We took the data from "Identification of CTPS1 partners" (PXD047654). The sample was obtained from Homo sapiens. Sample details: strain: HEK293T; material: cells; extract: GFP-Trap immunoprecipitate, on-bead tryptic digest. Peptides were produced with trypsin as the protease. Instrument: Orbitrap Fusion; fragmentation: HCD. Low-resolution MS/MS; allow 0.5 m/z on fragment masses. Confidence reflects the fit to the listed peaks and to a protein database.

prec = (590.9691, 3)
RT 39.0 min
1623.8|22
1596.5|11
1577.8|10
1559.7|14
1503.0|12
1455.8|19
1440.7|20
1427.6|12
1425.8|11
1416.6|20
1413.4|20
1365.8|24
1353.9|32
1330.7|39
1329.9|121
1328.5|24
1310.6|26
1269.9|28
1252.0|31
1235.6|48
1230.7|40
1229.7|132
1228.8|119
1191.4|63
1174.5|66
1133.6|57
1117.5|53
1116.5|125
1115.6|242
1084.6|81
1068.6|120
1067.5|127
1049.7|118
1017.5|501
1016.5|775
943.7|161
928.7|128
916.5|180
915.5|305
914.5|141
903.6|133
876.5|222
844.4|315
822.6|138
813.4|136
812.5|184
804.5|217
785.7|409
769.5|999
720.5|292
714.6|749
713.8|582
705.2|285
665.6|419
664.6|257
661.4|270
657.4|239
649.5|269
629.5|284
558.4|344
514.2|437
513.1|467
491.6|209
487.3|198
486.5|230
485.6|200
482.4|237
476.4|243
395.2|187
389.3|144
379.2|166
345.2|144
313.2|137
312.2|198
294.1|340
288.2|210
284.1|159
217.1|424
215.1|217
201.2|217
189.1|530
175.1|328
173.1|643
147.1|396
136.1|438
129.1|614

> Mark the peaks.
y1 +K (147.1); y2 +F (294.1); y6^2+ (379.2); y7 +S (844.4); y8 +A (915.5); y9 +T (1016.5); y10 +V (1115.6); y10^2+ (558.4); y11 +L (1228.8); y12^2+ +T (665.6); y13^2+ +P (713.8); y13^3+ (476.4); b2 +SE (217.1); b3 +Q (345.2); b3^2+ (173.1); b12^2+ (629.5); y1-18 (129.1); a2 (189.1); imm Y (136.1); y8 iso1 (916.5); y9 iso1 (1017.5); y10 iso1 (1116.5)

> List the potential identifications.
1) SEQPTLVTASKDGYFK, probability 99%

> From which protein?
WD repeat-containing protein 75 (WDR75, Q8IWA0), residues 456 to 471.